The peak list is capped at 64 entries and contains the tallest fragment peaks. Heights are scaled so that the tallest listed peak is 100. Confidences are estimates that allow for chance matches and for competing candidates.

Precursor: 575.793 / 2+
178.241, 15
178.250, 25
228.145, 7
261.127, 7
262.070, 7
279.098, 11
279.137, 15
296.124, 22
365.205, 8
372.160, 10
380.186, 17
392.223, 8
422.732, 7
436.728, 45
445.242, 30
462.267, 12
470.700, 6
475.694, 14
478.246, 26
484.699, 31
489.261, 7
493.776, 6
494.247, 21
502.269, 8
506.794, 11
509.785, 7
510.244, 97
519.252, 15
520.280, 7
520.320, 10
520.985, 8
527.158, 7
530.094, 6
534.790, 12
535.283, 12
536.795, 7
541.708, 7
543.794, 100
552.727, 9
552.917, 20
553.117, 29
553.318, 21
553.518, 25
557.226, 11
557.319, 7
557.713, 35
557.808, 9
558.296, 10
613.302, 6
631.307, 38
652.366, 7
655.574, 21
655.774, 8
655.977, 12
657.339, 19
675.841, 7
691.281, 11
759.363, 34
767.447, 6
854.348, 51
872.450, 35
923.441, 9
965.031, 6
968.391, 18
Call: ARHEHQLM[Oxidation]L
Conf.: 99%
Competing matches: none
Modified residues: oxidation on M8 | Monoisotopic mass: 1149.5713 Da | Matched intensity: 42% | Bond coverage: 7 of 8 | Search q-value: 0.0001 | Source protein: Paraspeckle component 1 (PSPC1, Q8WXF1) | Residues: 311-319 | Residues the ladder does not order: A1-R2
Annotation: {"y2": 279.137, "y3": 392.223, "y4": 520.280, "y5": 657.339, "y7": 923.441, "b2": 228.145, "b3": 365.205, "b4": 494.247, "b5": 631.307, "b6": 759.363, "b6(2+)": 380.186, "b7": 872.450, "b7(2+)": 436.728, "b8(2+)": 510.244, "y2-H2O": 261.127, "y4-H2O": 502.269, "parent-CH4SO(2+)": 543.794}

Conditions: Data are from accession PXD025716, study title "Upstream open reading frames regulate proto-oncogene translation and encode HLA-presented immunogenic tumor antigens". The sample is from Homo sapiens. Sample details: material: CD34-enriched hematopoietic progenitor cells from mobilized blood; clinical group: benign (no hematological malignancy); extract: HLA class I peptides (W6/32 immunoaffinity); method: nano-LC-MS/MS, Orbitrap Fusion Lumos, CID, positive. No protease digestion was performed before the peptides were measured. Precursors were fragmented using CID.